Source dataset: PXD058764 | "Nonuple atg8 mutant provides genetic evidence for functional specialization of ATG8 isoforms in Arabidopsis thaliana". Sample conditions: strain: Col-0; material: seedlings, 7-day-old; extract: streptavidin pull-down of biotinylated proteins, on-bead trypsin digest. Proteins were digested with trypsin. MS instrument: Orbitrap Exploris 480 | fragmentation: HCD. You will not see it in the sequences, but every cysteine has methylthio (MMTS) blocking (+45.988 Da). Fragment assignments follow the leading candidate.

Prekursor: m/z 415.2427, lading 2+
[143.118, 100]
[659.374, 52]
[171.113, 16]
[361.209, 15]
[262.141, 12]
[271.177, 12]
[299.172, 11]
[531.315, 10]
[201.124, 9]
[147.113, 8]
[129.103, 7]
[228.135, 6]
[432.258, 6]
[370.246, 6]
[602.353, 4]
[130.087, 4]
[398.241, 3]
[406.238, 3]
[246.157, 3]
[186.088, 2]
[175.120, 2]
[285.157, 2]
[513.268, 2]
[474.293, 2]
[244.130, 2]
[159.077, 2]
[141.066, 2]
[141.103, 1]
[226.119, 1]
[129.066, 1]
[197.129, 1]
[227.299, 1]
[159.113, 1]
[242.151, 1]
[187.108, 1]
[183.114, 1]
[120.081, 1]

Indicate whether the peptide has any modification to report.
The answer is no.

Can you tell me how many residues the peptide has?
Residues: 9.

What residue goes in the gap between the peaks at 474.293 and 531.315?
The step is 57.022; glycine (G) has residue mass 57.021 and matches it.

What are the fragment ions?
ion	m/z
y1	147.113
y2	262.141
y3	361.209
y4	474.293
y5	531.315
y6	602.353
y7	659.374
b2	171.113
b3	228.135
b4	299.172
y1-H2O	129.103
y1-NH3	130.087
y2-H2O	244.130
a2	143.118
a4	271.177
precursor-H2O(2+)	406.238
int GA	129.066
int GAG	186.088
int IGA	242.151

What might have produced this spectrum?
GIGAGIVDK
Est. probability: 0.99

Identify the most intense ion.
The m/z 143.118 peak is a2, meaning the first 2 residues (GI), charge 1+, minus CO.